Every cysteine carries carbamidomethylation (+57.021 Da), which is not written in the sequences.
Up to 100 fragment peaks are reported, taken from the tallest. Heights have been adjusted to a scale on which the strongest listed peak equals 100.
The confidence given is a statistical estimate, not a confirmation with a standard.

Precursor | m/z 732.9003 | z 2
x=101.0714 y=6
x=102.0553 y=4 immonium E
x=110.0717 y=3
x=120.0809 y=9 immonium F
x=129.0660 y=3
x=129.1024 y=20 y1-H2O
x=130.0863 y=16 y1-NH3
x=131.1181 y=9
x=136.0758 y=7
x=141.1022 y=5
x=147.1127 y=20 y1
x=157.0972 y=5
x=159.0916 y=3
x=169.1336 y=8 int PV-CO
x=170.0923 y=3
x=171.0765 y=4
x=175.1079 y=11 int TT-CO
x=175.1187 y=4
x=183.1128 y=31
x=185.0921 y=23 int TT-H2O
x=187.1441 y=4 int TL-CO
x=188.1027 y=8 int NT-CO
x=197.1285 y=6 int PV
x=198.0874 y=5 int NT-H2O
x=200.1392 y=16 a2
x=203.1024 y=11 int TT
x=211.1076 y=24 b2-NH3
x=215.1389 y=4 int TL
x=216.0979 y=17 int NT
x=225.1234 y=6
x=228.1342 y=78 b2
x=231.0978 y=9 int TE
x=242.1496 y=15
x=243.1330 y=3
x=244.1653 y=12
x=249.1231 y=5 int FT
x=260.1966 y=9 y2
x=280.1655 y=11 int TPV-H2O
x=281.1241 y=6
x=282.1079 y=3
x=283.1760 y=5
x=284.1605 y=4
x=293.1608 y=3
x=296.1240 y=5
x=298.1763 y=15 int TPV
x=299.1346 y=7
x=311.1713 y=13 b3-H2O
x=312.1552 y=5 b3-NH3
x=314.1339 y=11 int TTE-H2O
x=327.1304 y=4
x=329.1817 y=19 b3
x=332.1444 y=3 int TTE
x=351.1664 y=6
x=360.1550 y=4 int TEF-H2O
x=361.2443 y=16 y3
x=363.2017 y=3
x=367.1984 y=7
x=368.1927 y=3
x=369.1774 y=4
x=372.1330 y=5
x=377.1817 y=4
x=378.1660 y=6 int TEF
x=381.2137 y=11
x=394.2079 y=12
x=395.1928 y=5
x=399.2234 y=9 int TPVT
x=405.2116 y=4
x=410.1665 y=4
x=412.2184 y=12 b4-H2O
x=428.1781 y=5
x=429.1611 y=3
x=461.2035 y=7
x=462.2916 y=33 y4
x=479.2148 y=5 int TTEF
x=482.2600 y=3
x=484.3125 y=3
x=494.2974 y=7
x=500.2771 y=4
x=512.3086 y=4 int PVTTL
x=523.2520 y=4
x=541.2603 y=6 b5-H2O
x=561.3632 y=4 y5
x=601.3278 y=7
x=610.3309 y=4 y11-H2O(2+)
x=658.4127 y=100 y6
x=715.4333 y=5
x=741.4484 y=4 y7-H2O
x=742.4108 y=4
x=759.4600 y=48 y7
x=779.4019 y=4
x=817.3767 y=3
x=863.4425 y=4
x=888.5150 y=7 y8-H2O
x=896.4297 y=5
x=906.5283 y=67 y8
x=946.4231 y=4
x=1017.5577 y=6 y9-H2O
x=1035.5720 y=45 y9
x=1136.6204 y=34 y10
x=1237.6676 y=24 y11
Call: LNTTEFTPVTTLK
Match probability: 99%
Modified residues: none
Molecular formula: C66H109N15O22
Calculated mass: 1463.7872 Da
Error: -0.8 ppm
Share of listed intensity explained: 73%
Backbone bonds with an ion: 11 of 12
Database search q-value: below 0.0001
Species: Dicentrarchus labrax
Order taken from the database: L1-N2

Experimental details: Origin (species): Dicentrarchus labrax. Sample details: material: liver; time: 85 days of feeding. Enzymatic digestion was performed using trypsin. MS/MS acquired on Q Exactive.